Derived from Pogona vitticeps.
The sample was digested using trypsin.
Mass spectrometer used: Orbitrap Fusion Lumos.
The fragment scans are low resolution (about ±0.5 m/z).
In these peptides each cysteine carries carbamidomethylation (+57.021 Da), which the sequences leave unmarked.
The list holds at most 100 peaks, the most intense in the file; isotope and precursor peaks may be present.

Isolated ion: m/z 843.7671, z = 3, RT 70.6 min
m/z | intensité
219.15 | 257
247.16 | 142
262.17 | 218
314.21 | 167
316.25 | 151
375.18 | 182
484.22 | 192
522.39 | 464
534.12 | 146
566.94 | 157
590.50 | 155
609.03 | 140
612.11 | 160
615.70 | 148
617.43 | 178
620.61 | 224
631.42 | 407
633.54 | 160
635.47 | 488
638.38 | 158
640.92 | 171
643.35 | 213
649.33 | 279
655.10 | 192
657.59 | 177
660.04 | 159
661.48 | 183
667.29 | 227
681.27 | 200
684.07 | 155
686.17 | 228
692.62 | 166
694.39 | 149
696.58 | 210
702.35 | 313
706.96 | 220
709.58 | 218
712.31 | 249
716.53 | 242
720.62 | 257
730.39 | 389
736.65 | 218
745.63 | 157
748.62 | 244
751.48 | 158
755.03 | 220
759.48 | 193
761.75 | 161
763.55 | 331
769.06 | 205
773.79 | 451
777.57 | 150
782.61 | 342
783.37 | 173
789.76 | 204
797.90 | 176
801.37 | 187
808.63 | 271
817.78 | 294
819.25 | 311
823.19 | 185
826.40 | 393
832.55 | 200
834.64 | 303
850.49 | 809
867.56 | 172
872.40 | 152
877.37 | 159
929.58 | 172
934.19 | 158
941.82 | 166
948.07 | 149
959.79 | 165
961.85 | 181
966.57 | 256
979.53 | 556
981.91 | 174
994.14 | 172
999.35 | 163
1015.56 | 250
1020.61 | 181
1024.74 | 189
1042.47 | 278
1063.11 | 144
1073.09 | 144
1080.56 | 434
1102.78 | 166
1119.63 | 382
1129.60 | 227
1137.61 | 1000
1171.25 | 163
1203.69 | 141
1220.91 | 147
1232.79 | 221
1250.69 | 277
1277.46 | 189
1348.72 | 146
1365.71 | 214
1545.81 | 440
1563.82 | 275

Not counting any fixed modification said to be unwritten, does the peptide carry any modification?
No reportable modification.

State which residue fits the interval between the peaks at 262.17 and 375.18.
Difference 113.01, in line with leucine or isoleucine (L/I) (residue mass 113.08).

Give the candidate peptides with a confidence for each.
FVSVSDLFAPTDLGTESQIFISR (confident)

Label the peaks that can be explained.
ion	m/z
a2	219.15
b2	247.16
y2	262.17
y3	375.18
y4	522.39
b12-H2O 2+	631.42
y5	635.47
b14-H2O 2+	716.53
b7-H2O	730.39
y6	763.55
y14 2+	782.61
y7	850.49
y17 2+ or b18 2+	948.07
b9	966.57
y8	979.53
y9	1080.56
y10-H2O	1119.63
y10	1137.61
y11	1250.69
y12-NH3	1348.72
y12	1365.71
y14	1563.82

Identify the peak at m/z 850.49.
The peak at m/z 850.49 comes from y7, that is, the last 7 residues (SQIFISR), charge 1+.

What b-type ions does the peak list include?
b2 and b9.

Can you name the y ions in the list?
y2, y3, y4, y5, y6, y7, y8, y9, y10, y11, y12 and y14.

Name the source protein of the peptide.
Rab GDP dissociation inhibitor (GDI2, A0ABM5GLL2), residues 496 to 518.